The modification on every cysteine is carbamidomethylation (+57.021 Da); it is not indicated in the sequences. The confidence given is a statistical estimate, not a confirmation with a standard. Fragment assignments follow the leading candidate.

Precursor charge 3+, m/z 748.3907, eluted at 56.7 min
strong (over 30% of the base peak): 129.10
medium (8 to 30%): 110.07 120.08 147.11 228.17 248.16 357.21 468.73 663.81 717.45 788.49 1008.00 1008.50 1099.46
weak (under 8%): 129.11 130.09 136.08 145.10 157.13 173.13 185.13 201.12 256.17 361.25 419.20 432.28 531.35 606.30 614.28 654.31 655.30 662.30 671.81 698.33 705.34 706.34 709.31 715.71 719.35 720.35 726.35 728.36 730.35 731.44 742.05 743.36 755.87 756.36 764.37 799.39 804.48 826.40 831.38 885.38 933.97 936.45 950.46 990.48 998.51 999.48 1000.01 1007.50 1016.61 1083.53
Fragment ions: nothing assigned
Hits: no reliable match

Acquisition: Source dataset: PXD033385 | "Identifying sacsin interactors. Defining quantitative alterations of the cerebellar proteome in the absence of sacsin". Organisms in this study: Homo sapiens and Mus musculus. Sample conditions: strain: C57BL/6; material: cerebellum; genotype: wild type; extract: whole tissue lysate (8 M urea); method: Orbitrap Exploris 480. Proteolytic enzyme: trypsin. Fragmentation = HCD.